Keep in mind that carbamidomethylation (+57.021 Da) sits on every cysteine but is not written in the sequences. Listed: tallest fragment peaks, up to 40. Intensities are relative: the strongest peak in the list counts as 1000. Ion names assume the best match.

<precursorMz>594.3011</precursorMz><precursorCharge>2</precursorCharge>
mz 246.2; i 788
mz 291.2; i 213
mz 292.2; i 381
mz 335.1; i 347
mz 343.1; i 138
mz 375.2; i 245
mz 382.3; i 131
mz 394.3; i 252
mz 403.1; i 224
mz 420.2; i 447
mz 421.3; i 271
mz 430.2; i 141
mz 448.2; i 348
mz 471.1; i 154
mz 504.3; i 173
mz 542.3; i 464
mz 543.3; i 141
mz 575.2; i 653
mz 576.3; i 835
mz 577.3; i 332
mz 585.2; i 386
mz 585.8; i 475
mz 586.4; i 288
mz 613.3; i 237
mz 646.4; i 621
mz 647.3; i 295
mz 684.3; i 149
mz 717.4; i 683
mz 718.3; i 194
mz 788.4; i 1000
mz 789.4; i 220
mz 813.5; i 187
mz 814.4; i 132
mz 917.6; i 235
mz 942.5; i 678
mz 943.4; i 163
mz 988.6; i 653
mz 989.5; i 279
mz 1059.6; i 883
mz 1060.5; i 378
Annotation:
| m/z | ion |
|---|---|
| 246.2 | y2 |
| 375.2 | y3 |
| 504.3 | y4 |
| 575.2 | y5 |
| 646.4 | y6 |
| 717.4 | y7 |
| 788.4 | y8 |
| 917.6 | y9 |
| 988.6 | y10 |
| 1059.6 | y11 |
| 471.1 | b5 |
| 542.3 | b6 |
| 613.3 | b7 |
| 684.3 | b8 |
| 813.5 | b9 |
| 942.5 | b10 |
| 382.3 | b4-H2O |
| 585.2 | prec-H2O++ |
| 543.3 | b6 13C |
| 647.3 | y6 13C |
| 718.3 | y7 13C |
| 789.4 | y8 13C |
| 943.4 | b10 13C |
| 989.5 | y10 13C |
| 1060.5 | y11 13C |
Possible peptides: {"KAAEAAAAEEAR": 0.99}
Modified residues: none; Elemental formula: C48H82N16O19; Calculated mass: 1186.5942 Da; Intensity explained: 67%; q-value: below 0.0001; Observed mass: 1186.588 Da

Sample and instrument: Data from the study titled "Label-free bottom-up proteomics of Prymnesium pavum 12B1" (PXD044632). The sample originates from Prymnesium parvum. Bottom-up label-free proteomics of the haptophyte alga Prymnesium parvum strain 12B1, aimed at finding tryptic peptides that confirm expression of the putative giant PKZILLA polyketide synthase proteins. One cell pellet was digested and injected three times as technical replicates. The protease here was trypsin. The measurements used Orbitrap Fusion as the mass spectrometer and CID for fragmentation. Fragments were measured at unit resolution, so match them within 0.5 m/z.